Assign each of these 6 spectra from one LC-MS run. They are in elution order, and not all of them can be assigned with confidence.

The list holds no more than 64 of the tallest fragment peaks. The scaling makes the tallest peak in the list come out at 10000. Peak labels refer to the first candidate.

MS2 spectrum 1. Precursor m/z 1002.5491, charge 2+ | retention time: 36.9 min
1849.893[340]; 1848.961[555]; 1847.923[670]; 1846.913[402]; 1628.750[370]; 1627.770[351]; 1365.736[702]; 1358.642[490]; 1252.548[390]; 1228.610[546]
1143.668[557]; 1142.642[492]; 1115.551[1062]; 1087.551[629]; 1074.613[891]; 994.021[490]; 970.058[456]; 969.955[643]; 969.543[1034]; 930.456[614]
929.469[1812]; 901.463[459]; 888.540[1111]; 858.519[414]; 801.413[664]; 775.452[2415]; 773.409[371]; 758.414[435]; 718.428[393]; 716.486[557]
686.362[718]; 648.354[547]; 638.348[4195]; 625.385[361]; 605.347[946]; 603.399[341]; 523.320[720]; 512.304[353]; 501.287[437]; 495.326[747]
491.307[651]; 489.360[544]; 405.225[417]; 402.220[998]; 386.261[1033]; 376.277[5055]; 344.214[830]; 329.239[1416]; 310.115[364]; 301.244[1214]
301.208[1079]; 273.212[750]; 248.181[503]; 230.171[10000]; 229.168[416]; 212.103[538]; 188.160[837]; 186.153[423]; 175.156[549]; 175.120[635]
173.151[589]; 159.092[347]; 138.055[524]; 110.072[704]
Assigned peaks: y1 (376.277); y2 (491.307); y3 (605.347); y4 (718.428); y5 (775.452); y6 (888.540); y7 (1074.613); y9 (1365.736); b1 (329.239); b2 (386.261); b3 (523.320); b4 (638.348); b5 (801.413); b6 (929.469); b7 (1115.551); a1 (301.244); a3 (495.326); a7 (1087.551); internal GHD (310.115); immonium H (110.072); immonium W (159.092); cleaved tag (230.171)
Rank 1: [TMT6plex]-VGHDYQWIGLNDK[TMT6plex] with an M+1 precursor, 99%

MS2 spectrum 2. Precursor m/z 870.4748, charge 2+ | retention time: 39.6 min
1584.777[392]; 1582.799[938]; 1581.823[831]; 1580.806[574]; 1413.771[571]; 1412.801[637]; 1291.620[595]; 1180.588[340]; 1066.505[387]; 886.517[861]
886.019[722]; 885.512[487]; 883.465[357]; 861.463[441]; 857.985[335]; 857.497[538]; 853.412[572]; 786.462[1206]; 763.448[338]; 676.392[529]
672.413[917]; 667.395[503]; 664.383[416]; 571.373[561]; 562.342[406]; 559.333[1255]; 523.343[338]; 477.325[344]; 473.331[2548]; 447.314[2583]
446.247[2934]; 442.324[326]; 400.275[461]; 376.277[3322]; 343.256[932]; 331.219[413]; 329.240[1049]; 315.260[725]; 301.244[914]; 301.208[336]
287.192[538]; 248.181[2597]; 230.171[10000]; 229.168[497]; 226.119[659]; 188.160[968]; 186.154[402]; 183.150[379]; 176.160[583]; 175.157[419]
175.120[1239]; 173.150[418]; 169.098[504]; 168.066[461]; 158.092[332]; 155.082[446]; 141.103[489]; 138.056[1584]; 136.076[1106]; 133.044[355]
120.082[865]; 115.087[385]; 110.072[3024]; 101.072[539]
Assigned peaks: y1 (376.277); y2 (447.314); y3 (562.342); y5 (853.412); b1 (331.219); b2 (446.247); b3 (559.333); b4 (672.413); b5 (786.462); b6 (885.512); b9 (1291.620); immonium C(cam) (133.044); cleaved tag (230.171); b6 13C (886.517)
Rank 1: [TMT6plex]-TDLLNVC[Carbamidomethyl]MDAK[TMT6plex] with an M+2 precursor, 99%

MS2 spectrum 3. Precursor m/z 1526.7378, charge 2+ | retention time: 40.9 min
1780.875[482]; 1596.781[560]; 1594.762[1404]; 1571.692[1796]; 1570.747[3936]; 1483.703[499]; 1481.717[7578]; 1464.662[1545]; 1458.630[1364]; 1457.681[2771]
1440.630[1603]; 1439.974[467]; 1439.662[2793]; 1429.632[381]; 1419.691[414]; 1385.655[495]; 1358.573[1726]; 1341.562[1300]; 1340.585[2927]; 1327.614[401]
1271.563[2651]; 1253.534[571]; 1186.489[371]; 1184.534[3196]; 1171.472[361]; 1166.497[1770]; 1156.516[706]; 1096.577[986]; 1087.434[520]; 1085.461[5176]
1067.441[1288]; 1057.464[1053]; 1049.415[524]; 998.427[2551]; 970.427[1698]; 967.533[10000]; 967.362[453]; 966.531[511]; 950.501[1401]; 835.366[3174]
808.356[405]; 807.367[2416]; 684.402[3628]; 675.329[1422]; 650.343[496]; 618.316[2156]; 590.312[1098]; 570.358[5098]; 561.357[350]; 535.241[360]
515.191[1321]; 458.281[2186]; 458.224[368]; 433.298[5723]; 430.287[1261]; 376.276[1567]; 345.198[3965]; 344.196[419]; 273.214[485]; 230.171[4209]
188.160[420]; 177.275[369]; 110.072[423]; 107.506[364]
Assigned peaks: y1 (376.276); y2 (433.298); y3 (570.358); y4 (684.402); y6 (967.533); y7 (1096.577); y11 (1481.717); b1 (345.198); b2 (458.281); b3 (618.316); b4 (675.329); b5 (835.366); b6 (998.427); b7 (1085.461); b8 (1184.534); b9 (1271.563); b12 (1570.747); y6-NH3 (950.501); b10-H2O (1340.585); b11-H2O (1439.662); a2 (430.287); a3 (590.312); a5 (807.367); a7 (1057.464); internal PGC[Carbamidomethyl]AE (515.191); internal PWNH (535.241); immonium H (110.072); cleaved tag (230.171)
Rank 1: [TMT6plex]-DLC[Carbamidomethyl]GC[Carbamidomethyl]YSVSSVLPGC[Carbamidomethyl]AEPWNHGK[TMT6plex] with an M+1 precursor, 99%

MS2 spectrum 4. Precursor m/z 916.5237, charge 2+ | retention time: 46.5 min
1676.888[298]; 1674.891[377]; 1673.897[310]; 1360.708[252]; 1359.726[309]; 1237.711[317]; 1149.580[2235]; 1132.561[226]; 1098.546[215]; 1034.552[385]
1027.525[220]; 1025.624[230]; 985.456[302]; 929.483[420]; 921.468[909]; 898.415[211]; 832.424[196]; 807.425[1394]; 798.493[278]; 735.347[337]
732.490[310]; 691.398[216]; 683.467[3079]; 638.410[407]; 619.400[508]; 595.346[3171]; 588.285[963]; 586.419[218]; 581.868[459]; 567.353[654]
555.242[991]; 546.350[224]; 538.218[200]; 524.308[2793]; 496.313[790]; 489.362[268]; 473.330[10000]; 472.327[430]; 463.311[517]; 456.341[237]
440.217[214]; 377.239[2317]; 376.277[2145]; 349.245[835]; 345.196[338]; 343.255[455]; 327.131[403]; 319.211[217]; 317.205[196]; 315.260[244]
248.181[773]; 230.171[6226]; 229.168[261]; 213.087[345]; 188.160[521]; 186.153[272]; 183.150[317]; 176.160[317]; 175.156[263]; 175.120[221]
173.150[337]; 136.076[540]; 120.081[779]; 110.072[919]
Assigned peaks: y1 (376.277); y2 (473.330); y3 (586.419); y4 (683.467); y5 (798.493); y7 (1025.624); y9 (1237.711); b1 (377.239); b2 (524.308); b3 (595.346); b5 (807.425); b6 (921.468); b7 (1034.552); b8 (1149.580); b10 (1359.726); b8-NH3 (1132.561); a1 (349.245); a2 (496.313); a3 (567.353); internal PD (213.087); internal PDN (327.131); internal PDNL (440.217); internal PDNLD (555.242); immonium F (120.081); cleaved tag (230.171)
Rank 1: [TMT6plex]-FFAPDNLDPIPK[TMT6plex], 99%

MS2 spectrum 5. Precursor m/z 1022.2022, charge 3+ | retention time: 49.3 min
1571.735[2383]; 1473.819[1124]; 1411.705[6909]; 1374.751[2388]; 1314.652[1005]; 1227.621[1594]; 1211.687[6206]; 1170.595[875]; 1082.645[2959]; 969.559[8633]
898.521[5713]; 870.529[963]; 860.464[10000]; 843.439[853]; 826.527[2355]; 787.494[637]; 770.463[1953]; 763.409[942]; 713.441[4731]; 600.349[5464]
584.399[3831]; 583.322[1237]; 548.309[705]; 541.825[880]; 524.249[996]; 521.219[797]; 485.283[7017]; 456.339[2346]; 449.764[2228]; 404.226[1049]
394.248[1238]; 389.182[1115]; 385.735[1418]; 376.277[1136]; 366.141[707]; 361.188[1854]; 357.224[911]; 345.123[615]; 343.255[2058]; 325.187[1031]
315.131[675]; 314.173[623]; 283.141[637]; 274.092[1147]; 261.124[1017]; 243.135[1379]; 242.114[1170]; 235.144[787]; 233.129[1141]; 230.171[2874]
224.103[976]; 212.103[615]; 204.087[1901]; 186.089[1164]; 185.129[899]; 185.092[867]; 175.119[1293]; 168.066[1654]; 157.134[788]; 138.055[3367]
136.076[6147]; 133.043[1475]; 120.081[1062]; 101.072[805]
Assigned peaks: y1 (376.277); b1 (343.255); b4 (713.441); b5 (826.527); immonium Q (101.072); immonium F (120.081); immonium C(cam) (133.043); cleaved tag (230.171)
Rank 1: [TMT6plex]-LEQILPNAQLVFSDPSQC[Carbamidomethyl]DSNTK[TMT6plex] with an M+2 precursor, 30% or [TMT6plex]-LEQILPN[Deamidated]AQLVFSDPSQC[Carbamidomethyl]DSNTK[TMT6plex] with an M+1 precursor, 15% or [TMT6plex]-LEQILPNAQLVFSDPSQC[Carbamidomethyl]DSN[Deamidated]TK[TMT6plex] with an M+1 precursor, 10% or anything else, 45%

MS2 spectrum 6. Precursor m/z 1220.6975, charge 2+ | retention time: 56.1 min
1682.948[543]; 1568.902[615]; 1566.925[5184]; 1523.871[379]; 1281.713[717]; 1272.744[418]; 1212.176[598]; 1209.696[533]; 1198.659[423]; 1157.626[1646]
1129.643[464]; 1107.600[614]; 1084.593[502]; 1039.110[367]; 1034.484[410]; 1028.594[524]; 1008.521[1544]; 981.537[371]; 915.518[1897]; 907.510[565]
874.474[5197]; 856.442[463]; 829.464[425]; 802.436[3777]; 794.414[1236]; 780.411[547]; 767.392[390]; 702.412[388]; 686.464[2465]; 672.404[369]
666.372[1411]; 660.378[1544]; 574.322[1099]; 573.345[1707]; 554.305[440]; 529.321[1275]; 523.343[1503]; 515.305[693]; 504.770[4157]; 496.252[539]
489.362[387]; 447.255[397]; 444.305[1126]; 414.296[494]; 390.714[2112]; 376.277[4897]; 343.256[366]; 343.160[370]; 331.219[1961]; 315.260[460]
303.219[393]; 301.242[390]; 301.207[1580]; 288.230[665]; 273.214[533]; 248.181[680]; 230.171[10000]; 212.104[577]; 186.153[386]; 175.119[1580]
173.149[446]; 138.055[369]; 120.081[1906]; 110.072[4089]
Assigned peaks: y1 (175.119); y6 (686.464); y15 (1566.925); b1 (331.219); b2 (444.305); b3 (573.345); b4 (660.378); b6 (874.474); b10 (1198.659); precursor-NH3++ (1212.176); cleaved tag (230.171)
Rank 1: [TMT6plex]-TLESVDPLGGLNTIDILTAIR, 90%

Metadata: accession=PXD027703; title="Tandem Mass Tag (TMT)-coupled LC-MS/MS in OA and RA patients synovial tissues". organism=Homo sapiens. Sample conditions: run type: fraction series; material: synovial tissue; mixed groups: rheumatoid arthritis pools and osteoarthritis pools; extract: high pH reversed-phase peptide fraction. Peptides were generated by digestion with trypsin. MS/MS on Q Exactive, fragmentation by HCD.